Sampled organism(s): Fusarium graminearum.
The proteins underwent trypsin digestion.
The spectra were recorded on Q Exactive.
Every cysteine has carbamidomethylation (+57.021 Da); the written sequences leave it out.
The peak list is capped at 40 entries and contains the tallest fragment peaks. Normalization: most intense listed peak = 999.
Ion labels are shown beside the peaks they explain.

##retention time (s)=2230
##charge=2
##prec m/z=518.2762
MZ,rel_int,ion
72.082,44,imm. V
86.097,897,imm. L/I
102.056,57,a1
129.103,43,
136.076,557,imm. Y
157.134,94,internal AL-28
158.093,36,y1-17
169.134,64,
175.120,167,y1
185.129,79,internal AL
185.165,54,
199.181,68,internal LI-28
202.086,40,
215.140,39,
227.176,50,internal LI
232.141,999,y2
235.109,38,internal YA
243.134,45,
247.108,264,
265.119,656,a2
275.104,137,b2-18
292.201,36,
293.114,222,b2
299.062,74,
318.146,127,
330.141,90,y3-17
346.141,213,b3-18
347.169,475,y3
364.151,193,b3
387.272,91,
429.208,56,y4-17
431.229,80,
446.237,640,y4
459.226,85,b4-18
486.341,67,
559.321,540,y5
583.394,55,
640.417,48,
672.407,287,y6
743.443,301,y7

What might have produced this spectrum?
1. EYALIVN[+0.9840]GR, high

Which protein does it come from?
Mitochondrial genome maintenance protein MGM101 (FUG_LOCUS839, A0A4U9F0P9, Gibberella zeae), residues 292 to 300.

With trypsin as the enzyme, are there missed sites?
Zero missed sites.

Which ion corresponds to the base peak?
At m/z 232.141: y2, corresponding to the last 2 residues (GR), charge 1+.